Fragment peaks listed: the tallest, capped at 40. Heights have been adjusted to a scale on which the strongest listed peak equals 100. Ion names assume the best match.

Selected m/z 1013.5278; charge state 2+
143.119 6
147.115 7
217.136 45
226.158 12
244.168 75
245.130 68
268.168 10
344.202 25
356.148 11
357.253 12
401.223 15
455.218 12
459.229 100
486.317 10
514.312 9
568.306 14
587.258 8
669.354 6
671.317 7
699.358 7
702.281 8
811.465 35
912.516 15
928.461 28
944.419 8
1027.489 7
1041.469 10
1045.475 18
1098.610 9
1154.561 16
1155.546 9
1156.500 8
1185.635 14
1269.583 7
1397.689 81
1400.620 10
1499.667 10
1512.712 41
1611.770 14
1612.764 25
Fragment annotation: 459.229 [int PFVD], 1397.689 [y12], 244.168 [y2], 245.130 [int PF], 217.136 [int PF-CO], 1512.712 [y13], 811.465 [y7], 928.461 [y16++], 344.202 [int PFV], 912.516 [y8], 1185.635 [y10], 568.306 [int PEEVI], 357.253 [y3], 455.218 [int PEEV], 226.158 [y2-H2O], 356.148 [int PEE], 268.168 [b3], 1098.610 [y9], 514.312 [b5], 147.115 [y1], 699.358 [y12++], 143.119 [a2]
Candidate sequences:
* GIPFVDPDSWTPEEVIPK: secure, 99%
Modified residues: none
Chemical formula: C95H140N20O29
Calculated mass: 2025.0095 Da
Precursor mass error: +15.6 ppm
Share of listed intensity explained: 77%
Bond coverage: 11 of 17
Protein: Prolyl 3-hydroxylase 1 (P3H1, Q32P28)
Neutral mass: 2025.041 Da
Termini: one end was not made by the enzyme
Residues the ladder does not order: G1-I2, F4-V5, P7-D8, P12-V15

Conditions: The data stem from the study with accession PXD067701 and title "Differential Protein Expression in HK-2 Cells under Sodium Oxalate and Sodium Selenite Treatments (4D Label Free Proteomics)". The sample under study is from Homo sapiens. Sample details: strain: HK-2; material: cells. Enzyme used for proteolysis: trypsin. Precursors were fragmented using HCD; instrument: Q Exactive.